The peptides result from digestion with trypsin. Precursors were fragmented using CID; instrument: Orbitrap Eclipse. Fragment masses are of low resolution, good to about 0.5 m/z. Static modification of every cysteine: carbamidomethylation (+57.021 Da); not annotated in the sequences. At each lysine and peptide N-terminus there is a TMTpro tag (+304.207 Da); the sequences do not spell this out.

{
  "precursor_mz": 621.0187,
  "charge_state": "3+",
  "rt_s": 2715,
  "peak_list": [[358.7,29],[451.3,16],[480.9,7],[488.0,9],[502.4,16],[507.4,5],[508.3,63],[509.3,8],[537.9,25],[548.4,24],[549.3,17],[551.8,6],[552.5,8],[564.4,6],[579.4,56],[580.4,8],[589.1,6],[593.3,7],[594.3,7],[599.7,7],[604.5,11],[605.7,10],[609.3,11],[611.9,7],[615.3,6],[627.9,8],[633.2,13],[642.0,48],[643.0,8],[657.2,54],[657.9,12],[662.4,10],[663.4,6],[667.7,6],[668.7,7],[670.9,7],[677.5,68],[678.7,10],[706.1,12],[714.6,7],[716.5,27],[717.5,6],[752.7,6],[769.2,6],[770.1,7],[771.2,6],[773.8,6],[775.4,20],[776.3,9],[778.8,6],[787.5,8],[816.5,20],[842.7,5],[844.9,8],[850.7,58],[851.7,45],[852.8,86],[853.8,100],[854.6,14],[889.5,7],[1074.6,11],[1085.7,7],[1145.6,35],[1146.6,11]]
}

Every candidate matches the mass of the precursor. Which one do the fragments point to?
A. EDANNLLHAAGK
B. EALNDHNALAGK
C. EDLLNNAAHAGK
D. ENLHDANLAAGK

C, which is EDLLNNAAHAGK. b and y ions with a match: 13 for A, 10 for B, 17 for C and 10 for D.

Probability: 99%
Assignments: 358.7 is y4(2+) | 451.3 is y1 | 502.4 is b6(2+) | 508.3 is y2 | 509.3 is y2+i | 537.9 is b7(2+) | 564.4 is b8-18(2+) | 579.4 is y3 | 580.4 is y3+i | 642.0 is b9(2+) | 657.2 is y10(2+) | 662.4 is b3 | 677.5 is b10(2+) | 706.1 is b11(2+) | 714.6 is y11(2+) | 716.5 is y4 | 717.5 is y4+i | 775.4 is b4 | 776.3 is b4+i | 787.5 is y5 | 889.5 is b5 | 1074.6 is b7 | 1145.6 is b8 | 1146.6 is b8+i